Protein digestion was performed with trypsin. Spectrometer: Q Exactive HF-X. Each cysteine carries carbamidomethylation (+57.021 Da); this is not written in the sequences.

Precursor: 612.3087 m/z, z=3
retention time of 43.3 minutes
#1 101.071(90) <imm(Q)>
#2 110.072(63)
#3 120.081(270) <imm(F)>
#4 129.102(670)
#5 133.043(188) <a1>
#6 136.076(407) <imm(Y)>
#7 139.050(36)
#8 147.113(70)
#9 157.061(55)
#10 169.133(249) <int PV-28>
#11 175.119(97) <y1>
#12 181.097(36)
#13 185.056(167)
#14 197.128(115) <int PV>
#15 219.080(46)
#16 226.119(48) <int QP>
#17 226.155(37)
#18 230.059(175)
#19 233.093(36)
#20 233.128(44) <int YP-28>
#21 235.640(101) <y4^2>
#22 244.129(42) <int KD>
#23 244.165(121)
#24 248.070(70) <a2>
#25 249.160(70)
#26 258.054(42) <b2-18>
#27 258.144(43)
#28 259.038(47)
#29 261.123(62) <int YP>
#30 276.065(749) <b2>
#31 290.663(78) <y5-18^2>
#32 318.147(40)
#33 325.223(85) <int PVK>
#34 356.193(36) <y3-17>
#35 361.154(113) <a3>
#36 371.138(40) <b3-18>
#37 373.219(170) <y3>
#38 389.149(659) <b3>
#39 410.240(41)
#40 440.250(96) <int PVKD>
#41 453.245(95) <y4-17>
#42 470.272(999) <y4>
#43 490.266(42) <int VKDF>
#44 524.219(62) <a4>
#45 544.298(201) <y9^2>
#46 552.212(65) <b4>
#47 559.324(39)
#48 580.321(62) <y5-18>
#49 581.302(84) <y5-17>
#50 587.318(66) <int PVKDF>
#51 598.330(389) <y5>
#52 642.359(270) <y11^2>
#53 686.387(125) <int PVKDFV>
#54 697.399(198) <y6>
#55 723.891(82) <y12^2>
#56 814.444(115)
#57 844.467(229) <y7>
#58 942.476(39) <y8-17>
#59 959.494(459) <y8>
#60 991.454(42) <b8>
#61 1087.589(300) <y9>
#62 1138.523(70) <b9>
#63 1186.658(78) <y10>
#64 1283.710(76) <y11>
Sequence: CDLYPVKDFVQPPTR, probability 99%
Chemical formula: C83H127N21O24S; Theoretical neutral mass: 1833.9084 Da; Mass error: -2.2 ppm; Matched intensity: 81%; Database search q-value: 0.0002